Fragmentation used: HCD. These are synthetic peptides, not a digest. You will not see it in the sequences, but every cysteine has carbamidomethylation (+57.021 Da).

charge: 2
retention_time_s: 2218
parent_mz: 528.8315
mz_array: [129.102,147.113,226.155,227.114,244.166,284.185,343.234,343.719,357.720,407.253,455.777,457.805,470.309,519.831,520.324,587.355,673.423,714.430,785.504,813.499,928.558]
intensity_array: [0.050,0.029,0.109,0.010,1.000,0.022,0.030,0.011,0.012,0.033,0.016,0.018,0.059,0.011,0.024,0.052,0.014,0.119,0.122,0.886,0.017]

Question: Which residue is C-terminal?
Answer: Lysine, symbol K.

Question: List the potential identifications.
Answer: SRLIPFVPK 99%

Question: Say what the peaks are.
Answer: {"129.102": "y1-H2O+", "147.113": "y1+", "226.155": "y2-H2O+", "227.114": "b2-NH3+", "244.166": "y2+", "284.185": "b5++", "343.234": "y3+", "357.720": "b6++", "407.253": "b7++", "455.777": "b8++", "470.309": "b4+", "519.831": "precursor-H2O++", "520.324": "precursor-NH3++", "587.355": "y5+", "714.430": "b6+", "785.504": "a7+", "813.499": "b7+"}

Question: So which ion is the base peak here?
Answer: Peak m/z 244.166 -> y2+: the last 2 residues (PK), charge 1+.

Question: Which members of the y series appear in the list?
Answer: y1, y2, y3 and y5.

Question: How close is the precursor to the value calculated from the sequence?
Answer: The mass error is -0.7 ppm, as the calculated m/z is 528.8319.

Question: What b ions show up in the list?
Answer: b4, b5, b6, b7 and b8.